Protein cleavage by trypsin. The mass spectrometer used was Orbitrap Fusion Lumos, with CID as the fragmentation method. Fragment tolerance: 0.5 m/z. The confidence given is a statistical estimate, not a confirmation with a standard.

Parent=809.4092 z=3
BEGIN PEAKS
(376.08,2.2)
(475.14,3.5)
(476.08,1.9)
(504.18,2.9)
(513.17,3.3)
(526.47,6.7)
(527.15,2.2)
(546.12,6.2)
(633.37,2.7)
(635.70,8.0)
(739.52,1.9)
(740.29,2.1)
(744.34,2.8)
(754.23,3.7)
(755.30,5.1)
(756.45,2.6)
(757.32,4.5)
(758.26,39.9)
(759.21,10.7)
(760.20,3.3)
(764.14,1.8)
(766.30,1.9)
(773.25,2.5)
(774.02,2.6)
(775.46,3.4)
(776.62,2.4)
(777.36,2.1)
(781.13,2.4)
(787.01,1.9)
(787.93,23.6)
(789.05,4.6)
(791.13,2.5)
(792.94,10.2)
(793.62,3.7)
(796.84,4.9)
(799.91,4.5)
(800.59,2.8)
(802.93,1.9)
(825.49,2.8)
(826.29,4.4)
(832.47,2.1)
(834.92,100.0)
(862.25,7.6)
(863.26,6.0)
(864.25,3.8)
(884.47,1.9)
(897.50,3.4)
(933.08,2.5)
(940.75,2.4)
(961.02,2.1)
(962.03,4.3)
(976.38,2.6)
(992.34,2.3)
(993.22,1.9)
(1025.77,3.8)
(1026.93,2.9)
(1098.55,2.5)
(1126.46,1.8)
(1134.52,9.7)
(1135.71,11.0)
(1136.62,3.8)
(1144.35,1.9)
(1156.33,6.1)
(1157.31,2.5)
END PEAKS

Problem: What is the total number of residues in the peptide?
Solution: It contains 16 residues.

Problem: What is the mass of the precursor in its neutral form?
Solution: 2425.206 Da, obtained as 3 × (m/z − 1.00728).

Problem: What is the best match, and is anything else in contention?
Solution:
#1 [TMT6plex]-NMAPDLRQDFNMMEQK[TMT6plex], secure, 99%

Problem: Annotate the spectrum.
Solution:
376.08 y1
475.14 b2
504.18 y2
546.12 b3
633.37 y3
635.70 b9++
758.26 b5
759.21 b5 iso1
834.92 y11++
976.38 y14++
1156.33 y7
1157.31 y7 iso1